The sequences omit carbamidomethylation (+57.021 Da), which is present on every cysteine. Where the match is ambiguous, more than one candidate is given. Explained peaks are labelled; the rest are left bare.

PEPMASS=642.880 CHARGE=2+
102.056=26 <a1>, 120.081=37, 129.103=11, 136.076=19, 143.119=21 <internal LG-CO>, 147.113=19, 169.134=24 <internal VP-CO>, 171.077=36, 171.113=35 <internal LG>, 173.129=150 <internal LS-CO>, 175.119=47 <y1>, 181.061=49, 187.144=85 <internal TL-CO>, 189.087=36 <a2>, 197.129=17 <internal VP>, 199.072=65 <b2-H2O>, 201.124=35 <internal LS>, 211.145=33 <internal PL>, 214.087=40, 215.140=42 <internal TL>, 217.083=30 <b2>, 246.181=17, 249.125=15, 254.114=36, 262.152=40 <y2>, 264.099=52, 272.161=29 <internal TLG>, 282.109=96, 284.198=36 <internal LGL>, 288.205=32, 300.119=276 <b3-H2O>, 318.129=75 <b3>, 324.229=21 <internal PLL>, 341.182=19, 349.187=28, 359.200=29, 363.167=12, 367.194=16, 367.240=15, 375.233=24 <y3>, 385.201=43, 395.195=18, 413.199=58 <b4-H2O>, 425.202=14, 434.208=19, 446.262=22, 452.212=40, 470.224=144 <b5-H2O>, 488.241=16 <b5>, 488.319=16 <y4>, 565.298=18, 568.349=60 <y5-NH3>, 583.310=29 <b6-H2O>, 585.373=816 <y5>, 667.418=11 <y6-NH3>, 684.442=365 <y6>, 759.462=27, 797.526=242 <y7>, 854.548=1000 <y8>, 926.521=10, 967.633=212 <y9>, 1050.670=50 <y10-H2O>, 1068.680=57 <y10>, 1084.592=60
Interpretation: ESTLGLVPLLSR (0.99)
Modifications: none
Explained intensity: 83%
Bond coverage: 10 of 11
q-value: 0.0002
Protein's organism: Sordaria macrospora

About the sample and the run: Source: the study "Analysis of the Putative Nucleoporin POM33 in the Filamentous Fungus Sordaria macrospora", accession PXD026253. The sample analysed here came from Sordaria macrospora. The sample: material: mycelium; medium: biomalt maize medium (BMM), liquid; time: 3 days growth; extract: anti-TagRFP-T pulldown, in-gel tryptic digest. Digestion was done with trypsin. Spectra were acquired on Q Exactive HF. Where isotope peaks gave a fragment's charge, it was converted to its singly charged m/z.